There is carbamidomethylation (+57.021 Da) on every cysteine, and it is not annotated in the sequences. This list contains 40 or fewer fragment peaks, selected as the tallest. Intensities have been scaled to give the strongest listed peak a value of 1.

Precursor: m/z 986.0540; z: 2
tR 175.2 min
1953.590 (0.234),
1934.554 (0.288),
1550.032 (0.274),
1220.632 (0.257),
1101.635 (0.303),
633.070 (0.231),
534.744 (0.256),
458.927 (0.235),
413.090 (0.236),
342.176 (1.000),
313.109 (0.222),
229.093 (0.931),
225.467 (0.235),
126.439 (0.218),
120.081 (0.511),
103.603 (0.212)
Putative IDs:
1. NNIISTVQPGAFLGLGELK (0.60)
2. something else (0.40)
Observed mass: 1970.093 Da
Explained peaks: b3 = 342.18, b2 = 229.09, F immonium = 120.08, y11 = 1101.64

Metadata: Organism: Homo sapiens. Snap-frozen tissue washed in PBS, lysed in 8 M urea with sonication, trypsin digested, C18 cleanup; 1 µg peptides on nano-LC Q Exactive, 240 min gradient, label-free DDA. Experimental condition: material: brain tumor tissue; clinical group: meningioma. Digestion: trypsin. Precursors were fragmented using HCD; instrument: Q Exactive.